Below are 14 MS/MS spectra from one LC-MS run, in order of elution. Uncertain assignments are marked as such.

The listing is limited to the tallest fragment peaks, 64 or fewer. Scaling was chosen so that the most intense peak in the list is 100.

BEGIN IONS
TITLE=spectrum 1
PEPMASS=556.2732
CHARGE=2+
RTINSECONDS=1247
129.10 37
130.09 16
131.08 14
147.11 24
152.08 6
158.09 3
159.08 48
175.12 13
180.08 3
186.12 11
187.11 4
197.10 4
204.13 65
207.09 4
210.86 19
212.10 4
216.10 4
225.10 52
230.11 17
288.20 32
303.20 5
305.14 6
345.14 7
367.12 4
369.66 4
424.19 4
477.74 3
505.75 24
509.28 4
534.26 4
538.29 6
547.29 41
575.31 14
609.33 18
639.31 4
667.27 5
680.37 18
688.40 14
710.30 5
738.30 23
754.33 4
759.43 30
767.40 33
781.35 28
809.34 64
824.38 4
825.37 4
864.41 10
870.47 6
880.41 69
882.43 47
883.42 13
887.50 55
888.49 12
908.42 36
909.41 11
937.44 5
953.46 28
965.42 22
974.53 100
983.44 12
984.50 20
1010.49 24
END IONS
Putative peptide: unidentified

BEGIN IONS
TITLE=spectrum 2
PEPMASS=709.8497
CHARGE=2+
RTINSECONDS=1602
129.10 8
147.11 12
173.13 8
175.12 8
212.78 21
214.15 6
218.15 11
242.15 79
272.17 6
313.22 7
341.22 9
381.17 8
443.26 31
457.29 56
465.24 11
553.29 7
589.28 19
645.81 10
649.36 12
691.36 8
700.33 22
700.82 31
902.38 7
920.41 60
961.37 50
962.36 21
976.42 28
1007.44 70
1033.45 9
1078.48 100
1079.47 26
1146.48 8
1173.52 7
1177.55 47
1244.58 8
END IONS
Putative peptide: GAIVASPQDDGPAAK plus a sodium ion in place of a proton (+21.982 Da), site not determined
ID confidence: 0.90
Annotation: 129.10 [y1-H2O] | 147.11 [y1] | 214.15 [a3] | 218.15 [y2] | 242.15 [b3] | 313.22 [a4] | 341.22 [b4] | 443.26 [y5] | 589.28 [y12++] | 645.81 [y13++] | 920.41 [y9] | 976.42 [b10] | 1007.44 [y10] | 1033.45 [b11] | 1078.48 [y11] | 1177.55 [y12]

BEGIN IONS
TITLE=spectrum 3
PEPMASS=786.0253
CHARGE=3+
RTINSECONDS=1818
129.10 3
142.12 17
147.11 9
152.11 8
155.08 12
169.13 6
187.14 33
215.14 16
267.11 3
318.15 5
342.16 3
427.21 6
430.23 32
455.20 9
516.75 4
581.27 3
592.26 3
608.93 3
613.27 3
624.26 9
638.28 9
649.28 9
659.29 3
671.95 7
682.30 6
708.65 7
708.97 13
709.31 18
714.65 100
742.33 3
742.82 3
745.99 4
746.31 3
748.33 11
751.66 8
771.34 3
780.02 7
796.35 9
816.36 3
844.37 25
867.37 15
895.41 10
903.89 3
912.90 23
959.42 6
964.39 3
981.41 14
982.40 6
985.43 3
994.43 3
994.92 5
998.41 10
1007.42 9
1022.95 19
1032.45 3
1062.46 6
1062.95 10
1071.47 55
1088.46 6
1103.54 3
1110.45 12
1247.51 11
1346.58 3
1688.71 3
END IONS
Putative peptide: LTPGYHGFHVHENPSC(cam)APGEK with a sodium ion in place of a proton (+21.982 Da) (unlocalised)
ID confidence: 0.90
Annotation: 129.10 [y1-H2O] | 147.11 [y1] | 155.08 [int. PG] | 187.14 [a2] | 215.14 [b2] | 318.15 [int. PGY] | 342.16 [int. HGF] | 430.23 [y4] | 455.20 [int. PGYH] | 624.26 [y11++] | 659.29 [int. PGYHGF] | 682.30 [y18+++] | 714.65 [y19+++] | 742.33 [y13++] | 748.33 [y7] | 780.02 [p-H2O+++] | 796.35 [b14-NH3++] | 844.37 [y15++] | 903.89 [y16-H2O++] | 912.90 [y16++] | 959.42 [y9] | 985.43 [y17-H2O++] | 994.43 [y17++] | 994.92 [y17++ isotope] | 1022.95 [y18++] | 1032.45 [b19-NH3++] | 1062.46 [y19-H2O++] | 1062.95 [y19-NH3++] | 1071.47 [y19++] | 1110.45 [y10] | 1247.51 [y11] | 1346.58 [y12]

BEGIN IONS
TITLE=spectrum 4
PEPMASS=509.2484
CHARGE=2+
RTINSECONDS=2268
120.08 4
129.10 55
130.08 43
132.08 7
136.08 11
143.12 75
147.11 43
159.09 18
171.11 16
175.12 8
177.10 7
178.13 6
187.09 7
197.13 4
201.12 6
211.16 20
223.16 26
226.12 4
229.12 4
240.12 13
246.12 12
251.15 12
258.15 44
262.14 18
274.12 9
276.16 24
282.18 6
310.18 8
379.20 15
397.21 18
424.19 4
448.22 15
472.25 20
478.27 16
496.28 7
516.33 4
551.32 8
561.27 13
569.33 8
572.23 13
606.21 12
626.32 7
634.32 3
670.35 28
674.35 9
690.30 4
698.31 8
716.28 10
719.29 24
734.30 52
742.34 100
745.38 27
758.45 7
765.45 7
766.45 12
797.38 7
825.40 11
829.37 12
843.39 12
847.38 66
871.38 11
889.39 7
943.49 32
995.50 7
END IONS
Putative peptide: GILGYTDEK plus a sodium ion in place of a proton (+21.982 Da), site not determined
ID confidence: 0.90
Annotation: 129.10 [y1-H2O] | 136.08 [imm Y] | 143.12 [a2] | 147.11 [y1] | 171.11 [b2] | 258.15 [y2-H2O] | 276.16 [y2] | 424.19 [y7++] | 716.28 [y6-H2O] | 734.30 [y6] | 742.34 [b7] | 829.37 [y7-H2O] | 843.39 [a8] | 847.38 [y7] | 871.38 [b8]

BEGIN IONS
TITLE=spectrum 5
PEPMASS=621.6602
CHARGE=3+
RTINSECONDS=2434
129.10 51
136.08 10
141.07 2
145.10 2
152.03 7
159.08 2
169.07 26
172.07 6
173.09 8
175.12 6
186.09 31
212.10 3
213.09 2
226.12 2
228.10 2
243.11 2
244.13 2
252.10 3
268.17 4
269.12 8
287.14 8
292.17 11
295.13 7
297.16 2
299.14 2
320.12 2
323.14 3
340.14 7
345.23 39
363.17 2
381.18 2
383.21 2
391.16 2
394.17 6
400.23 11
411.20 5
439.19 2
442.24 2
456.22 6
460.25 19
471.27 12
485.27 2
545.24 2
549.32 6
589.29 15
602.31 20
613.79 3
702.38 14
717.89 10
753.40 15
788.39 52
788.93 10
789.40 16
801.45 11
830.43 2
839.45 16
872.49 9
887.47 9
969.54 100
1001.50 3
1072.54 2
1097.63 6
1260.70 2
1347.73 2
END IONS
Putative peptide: GQTAASSYKPAVLEN(deam)GIR
ID confidence: 0.99
Mods: deamidation on N15
Monoisotopic mass: 1861.9534 Da
Mass error: +2.9 ppm
Backbone bonds with an ion: 16 of 17
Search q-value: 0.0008
Annotation: 136.08 [imm Y] | 141.07 [int. AS-H2O] | 145.10 [int. TA-CO] | 159.08 [int. AS] | 173.09 [int. TA] | 175.12 [y1] | 186.09 [b2] | 226.12 [int. TAA-H2O] | 244.13 [int. TAA] | 268.17 [int. PAV] | 269.12 [b3-H2O] | 287.14 [b3] | 292.17 [int. YK] | 345.23 [y3] | 411.20 [b5-H2O] | 442.24 [y4-H2O] | 460.25 [y4] | 485.27 [y9++] | 549.32 [y10++] | 589.29 [y5] | 702.38 [y6] | 717.89 [y13++] | 753.40 [y14++] | 788.39 [b16++] | 788.93 [y15++] | 801.45 [y7] | 839.45 [y16++] | 872.49 [y8] | 969.54 [y9] | 1097.63 [y10] | 1260.70 [y11] | 1347.73 [y12]

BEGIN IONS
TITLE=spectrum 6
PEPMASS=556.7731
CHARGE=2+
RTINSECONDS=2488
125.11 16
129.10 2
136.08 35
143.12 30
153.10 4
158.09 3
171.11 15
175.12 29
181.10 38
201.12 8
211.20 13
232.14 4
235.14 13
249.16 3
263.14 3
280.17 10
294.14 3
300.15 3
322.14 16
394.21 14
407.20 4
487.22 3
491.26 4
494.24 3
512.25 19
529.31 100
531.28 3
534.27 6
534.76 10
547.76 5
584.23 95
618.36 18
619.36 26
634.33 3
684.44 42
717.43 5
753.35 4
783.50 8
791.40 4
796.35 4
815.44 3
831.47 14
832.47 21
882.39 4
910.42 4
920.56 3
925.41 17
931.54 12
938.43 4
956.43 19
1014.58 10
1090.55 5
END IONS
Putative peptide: AVEFDPVTGR, carrying a sodium ion in place of a proton (+21.982 Da) at an undetermined site
ID confidence: 0.90
Annotation: 143.12 [a2] | 153.10 [b2-H2O] | 158.09 [y1-NH3] | 171.11 [b2] | 175.12 [y1] | 201.12 [int. VT] | 232.14 [y2] | 294.14 [a3] | 322.14 [b3] | 512.25 [y9-H2O++] | 529.31 [y5] | 547.76 [p-H2O++] | 584.23 [b5] | 791.40 [y7] | 910.42 [a9] | 925.41 [y8-NH3] | 938.43 [b9]

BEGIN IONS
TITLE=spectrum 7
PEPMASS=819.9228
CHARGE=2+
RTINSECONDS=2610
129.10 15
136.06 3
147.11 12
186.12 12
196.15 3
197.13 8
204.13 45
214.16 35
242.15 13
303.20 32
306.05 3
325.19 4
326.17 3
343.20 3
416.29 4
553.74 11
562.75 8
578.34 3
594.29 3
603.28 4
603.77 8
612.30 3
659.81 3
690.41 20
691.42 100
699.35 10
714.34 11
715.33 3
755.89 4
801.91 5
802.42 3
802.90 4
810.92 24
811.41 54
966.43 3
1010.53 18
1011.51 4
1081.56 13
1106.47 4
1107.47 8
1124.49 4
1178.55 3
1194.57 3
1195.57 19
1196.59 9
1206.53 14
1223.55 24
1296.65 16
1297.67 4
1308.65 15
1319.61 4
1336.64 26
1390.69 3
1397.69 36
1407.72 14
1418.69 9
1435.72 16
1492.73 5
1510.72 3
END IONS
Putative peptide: QITTNAGEEASVIVGK + a sodium ion in place of a proton (+21.982 Da) (site open)
ID confidence: 0.90
Annotation: 147.11 [y1] | 186.12 [y2-H2O] | 204.13 [y2] | 214.16 [a2] | 242.15 [b2] | 303.20 [y3] | 325.19 [b3-H2O] | 326.17 [b3-NH3] | 343.20 [b3] | 416.29 [y4] | 612.30 [b6-NH3] | 699.35 [y14++] | 755.89 [y15++] | 810.92 [p-H2O++] | 811.41 [p-NH3++] | 966.43 [b9] | 1010.53 [y10] | 1081.56 [y11] | 1106.47 [b11-H2O] | 1107.47 [b11-NH3] | 1124.49 [b11] | 1195.57 [a12] | 1206.53 [b12-NH3] | 1223.55 [b12] | 1296.65 [y13] | 1308.65 [a13] | 1319.61 [b13-NH3] | 1336.64 [b13] | 1397.69 [y14] | 1407.72 [a14] | 1418.69 [b14-NH3] | 1435.72 [b14] | 1492.73 [b15]

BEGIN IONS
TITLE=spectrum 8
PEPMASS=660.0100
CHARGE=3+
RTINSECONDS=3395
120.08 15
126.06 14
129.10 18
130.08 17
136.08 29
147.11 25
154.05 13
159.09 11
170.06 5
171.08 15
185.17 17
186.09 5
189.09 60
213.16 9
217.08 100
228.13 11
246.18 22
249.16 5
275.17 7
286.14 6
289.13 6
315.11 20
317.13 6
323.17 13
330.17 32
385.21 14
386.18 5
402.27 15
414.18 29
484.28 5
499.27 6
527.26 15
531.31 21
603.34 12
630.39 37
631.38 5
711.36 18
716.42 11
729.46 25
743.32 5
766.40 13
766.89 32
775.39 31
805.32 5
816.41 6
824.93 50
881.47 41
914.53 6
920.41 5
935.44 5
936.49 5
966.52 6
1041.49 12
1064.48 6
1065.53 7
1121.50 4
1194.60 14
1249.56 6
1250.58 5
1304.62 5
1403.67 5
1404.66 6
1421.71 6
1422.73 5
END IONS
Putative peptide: SEIVQNLEEGQVVEGVVK plus a sodium ion in place of a proton (+21.982 Da), site not determined
ID confidence: 0.90
Annotation: 129.10 [y1-H2O] | 147.11 [y1] | 186.09 [int. GQ] | 189.09 [a2] | 217.08 [b2] | 228.13 [int. VQ] | 246.18 [y2] | 330.17 [b3] | 385.21 [int. VVEG] | 402.27 [y4] | 531.31 [y5] | 630.39 [y6] | 711.36 [y13++] | 729.46 [y7] | 766.40 [b7-H2O] | 766.89 [y14-NH3++] | 775.39 [y14++] | 816.41 [y15-NH3++] | 824.93 [y15++] | 881.47 [y16++] | 914.53 [y9] | 935.44 [b8] | 1064.48 [b9] | 1121.50 [b10] | 1194.60 [y11] | 1249.56 [b11] | 1421.71 [y13]

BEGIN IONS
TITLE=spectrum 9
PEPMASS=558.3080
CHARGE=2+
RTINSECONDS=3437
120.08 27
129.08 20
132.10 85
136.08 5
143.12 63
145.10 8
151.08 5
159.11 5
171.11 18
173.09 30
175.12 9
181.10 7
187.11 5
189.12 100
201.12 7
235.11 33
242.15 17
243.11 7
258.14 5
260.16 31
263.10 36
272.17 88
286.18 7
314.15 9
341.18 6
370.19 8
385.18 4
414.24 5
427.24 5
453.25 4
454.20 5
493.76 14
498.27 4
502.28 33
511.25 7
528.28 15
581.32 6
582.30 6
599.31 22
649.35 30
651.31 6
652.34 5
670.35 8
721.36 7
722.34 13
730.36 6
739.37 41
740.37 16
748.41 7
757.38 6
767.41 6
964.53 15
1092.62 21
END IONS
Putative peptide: TALQNAASVAGL
ID confidence: 0.99
Mods: none
Monoisotopic mass: 1114.5982 Da
Mass error: +2.9 ppm
Backbone bonds with an ion: 10 of 11
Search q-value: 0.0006
Annotation: 132.10 [y1] | 145.10 [a2] | 159.11 [int. SV-CO] | 171.11 [y2-H2O] | 173.09 [b2] | 187.11 [int. SV] | 189.12 [y2] | 242.15 [y3-H2O] | 243.11 [int. QN] | 258.14 [int. ASV] | 260.16 [y3] | 286.18 [b3] | 314.15 [int. QNA] | 385.18 [int. QNAA] | 414.24 [b4] | 511.25 [b5-NH3] | 528.28 [b5] | 582.30 [b6-NH3] | 599.31 [b6] | 652.34 [b7-H2O] | 670.35 [b7] | 739.37 [b8-H2O] | 740.37 [b8-NH3] | 757.38 [b8]

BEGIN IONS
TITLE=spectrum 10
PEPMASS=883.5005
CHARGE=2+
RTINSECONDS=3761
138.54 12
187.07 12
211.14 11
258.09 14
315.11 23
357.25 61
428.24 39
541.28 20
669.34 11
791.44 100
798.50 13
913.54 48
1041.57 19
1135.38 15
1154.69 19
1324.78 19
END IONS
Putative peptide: AIPC(cam)GLLQN(deam)GTVIAPIK
ID confidence: 0.90
Mods: carbamidomethylation on C4 and deamidation on N9
Monoisotopic mass: 1764.9808 Da
Mass error: +3.2 ppm
Backbone bonds with an ion: 6 of 16
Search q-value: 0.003
Annotation: 211.14 [int. IP] | 258.09 [int. PC(cam)] | 315.11 [int. PC(cam)G] | 357.25 [y3] | 541.28 [int. PC(cam)GLL] | 669.34 [int. PC(cam)GLLQ] | 791.44 [y15++] | 798.50 [y8] | 913.54 [y9] | 1154.69 [y11] | 1324.78 [y13]

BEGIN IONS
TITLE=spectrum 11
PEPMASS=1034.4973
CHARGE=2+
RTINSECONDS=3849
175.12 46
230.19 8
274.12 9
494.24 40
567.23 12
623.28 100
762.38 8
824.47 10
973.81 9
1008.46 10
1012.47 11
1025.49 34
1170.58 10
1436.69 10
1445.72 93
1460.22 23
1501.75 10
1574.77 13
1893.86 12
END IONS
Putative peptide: AMAAAEAAIANPLLDETSMR with a sodium ion in place of a proton (+21.982 Da); the site is not settled
ID confidence: 0.40
Annotation: 175.12 [y1] | 274.12 [b3] | 494.24 [y4] | 567.23 [b6] | 623.28 [y5] | 1025.49 [p-H2O++] | 1445.72 [b15] | 1501.75 [y14] | 1574.77 [b16] | 1893.86 [b19]

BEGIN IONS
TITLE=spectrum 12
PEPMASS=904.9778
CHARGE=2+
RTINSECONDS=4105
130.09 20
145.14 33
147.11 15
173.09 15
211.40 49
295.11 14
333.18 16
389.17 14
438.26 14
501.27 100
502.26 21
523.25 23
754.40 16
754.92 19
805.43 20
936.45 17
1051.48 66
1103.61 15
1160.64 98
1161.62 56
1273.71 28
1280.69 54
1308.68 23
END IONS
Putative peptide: unknown

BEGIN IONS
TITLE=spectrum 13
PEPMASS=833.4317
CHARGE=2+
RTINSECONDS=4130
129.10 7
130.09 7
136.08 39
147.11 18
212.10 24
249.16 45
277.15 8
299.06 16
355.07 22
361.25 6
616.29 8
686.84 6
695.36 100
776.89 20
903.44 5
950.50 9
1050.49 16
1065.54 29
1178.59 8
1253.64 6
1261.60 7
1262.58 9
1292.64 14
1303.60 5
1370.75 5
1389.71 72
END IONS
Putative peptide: LYPNIDFYSGITLK and a sodium ion in place of a proton (+21.982 Da), position not fixed by the fragments
ID confidence: 0.90
Annotation: 129.10 [y1-H2O] | 130.09 [y1-NH3] | 136.08 [imm Y] | 147.11 [y1] | 212.10 [int. PN] | 249.16 [a2] | 277.15 [b2] | 361.25 [y3] | 686.84 [y12-NH3++] | 695.36 [y12++] | 776.89 [y13++] | 1065.54 [y9] | 1178.59 [y10] | 1292.64 [y11] | 1389.71 [y12]

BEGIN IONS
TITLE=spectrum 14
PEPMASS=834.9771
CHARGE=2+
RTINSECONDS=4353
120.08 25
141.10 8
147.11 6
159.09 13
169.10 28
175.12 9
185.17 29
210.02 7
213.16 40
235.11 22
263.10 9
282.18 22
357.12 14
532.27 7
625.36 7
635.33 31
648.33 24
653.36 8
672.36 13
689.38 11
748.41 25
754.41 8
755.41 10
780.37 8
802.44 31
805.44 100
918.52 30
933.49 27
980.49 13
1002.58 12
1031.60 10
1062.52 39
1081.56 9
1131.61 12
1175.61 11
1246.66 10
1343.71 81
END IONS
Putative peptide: VLIPAIENAIAGNAFR
ID confidence: 0.99
Mods: none
Monoisotopic mass: 1667.9359 Da
Mass error: +2.2 ppm
Backbone bonds with an ion: 9 of 15
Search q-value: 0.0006
Annotation: 120.08 [imm F] | 141.10 [int. PA-CO] | 169.10 [int. PA] | 175.12 [y1] | 185.17 [a2] | 213.16 [b2] | 282.18 [int. IPA] | 635.33 [y6] | 672.36 [y13++] | 748.41 [y7] | 933.49 [y9] | 1062.52 [y10] | 1175.61 [y11] | 1246.66 [y12] | 1343.71 [y13]

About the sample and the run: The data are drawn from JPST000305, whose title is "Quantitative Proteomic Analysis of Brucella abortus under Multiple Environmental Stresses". The biological source of the sample is Brucella abortus. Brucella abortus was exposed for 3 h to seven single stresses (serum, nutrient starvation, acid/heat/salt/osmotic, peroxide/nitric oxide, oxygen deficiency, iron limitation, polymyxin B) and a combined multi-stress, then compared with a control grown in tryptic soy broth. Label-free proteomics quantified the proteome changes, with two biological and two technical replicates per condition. Sample conditions: strain: 104-M; material: cells. Peptides were produced with trypsin as the protease. Tandem mass spectra were obtained on Q Exactive.